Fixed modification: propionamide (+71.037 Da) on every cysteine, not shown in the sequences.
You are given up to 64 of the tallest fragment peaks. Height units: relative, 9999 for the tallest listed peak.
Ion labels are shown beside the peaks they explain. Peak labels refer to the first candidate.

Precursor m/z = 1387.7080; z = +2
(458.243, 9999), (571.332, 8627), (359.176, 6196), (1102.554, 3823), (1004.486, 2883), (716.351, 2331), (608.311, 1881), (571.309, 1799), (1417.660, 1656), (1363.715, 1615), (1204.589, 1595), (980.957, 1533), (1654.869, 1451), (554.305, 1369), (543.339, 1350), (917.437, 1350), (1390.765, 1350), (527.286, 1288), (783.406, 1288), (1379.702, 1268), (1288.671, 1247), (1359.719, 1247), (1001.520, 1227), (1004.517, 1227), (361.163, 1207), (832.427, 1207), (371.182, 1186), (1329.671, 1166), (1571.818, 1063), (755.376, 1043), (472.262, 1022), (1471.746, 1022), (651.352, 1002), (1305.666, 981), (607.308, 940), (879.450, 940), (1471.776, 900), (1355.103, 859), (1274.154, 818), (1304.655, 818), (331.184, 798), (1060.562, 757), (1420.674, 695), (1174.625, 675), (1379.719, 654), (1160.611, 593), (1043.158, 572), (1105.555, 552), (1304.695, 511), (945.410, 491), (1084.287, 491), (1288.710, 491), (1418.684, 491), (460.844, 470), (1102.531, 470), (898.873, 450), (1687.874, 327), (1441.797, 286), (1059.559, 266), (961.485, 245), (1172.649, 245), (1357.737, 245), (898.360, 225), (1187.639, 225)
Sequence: no peptide assigned

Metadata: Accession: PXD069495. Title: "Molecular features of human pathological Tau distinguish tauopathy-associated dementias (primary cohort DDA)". The analysed material came from Homo sapiens. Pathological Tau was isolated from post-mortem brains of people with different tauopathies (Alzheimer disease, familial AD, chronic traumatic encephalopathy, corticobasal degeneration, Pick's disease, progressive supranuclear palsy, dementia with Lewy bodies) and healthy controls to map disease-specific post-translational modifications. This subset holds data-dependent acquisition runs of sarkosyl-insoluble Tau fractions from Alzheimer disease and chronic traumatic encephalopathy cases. Cortex homogenised, sarkosyl-insoluble fraction isolated by ultracentrifugation, FASP trypsin digestion with acrylamide alkylation, C18 desalting; nanoElute C18 90 min gradient on timsTOF Pro in DDA-PASEF mode. The sample: material: cerebral cortex; clinical group: Alzheimer disease; extract: sarkosyl-insoluble fraction. Proteolysis was carried out with trypsin. Spectrometer: timsTOF Pro.